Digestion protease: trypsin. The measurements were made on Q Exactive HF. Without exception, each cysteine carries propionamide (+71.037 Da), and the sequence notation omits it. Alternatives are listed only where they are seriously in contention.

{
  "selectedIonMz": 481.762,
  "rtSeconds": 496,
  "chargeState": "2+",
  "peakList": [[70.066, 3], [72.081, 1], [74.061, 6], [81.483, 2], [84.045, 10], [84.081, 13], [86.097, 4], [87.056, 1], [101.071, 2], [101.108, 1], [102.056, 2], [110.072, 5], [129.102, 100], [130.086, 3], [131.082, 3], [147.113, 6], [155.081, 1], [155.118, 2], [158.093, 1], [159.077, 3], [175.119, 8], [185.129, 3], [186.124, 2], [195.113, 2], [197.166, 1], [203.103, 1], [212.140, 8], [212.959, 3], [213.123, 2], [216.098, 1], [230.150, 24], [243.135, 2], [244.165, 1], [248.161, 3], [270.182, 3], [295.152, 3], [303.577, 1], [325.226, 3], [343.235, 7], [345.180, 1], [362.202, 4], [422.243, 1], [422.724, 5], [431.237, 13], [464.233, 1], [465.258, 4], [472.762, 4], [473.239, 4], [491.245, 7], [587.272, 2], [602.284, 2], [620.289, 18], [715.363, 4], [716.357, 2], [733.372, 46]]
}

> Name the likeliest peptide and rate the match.
* TKLEENTK: very high, 99%

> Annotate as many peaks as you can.
74.061	a1+
84.045	imm E-H2O
84.081	imm K-NH3
86.097	imm L/I
87.056	imm N
101.108	imm K
102.056	imm E
129.102	y1-H2O+
130.086	y1-NH3+
147.113	y1+
212.140	b2-H2O+
213.123	b2-NH3+
216.098	internal NT
230.150	b2+
243.135	internal LE
248.161	y2+
325.226	b3-H2O+
343.235	b3+
345.180	y3-NH3+
362.202	y3+
422.724	y7-NH3++
431.237	y7++
491.245	y4+
602.284	y5-H2O+
620.289	y5+
715.363	b6+
733.372	y6+

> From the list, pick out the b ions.
b2, b3 and b6.

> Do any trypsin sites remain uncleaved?
The sequence shows 1: after K2.

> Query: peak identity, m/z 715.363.
m/z 715.363 = b6+; the first 6 residues (TKLEEN), charge 1+.

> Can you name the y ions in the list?
y1, y2, y3, y4, y5, y6 and y7.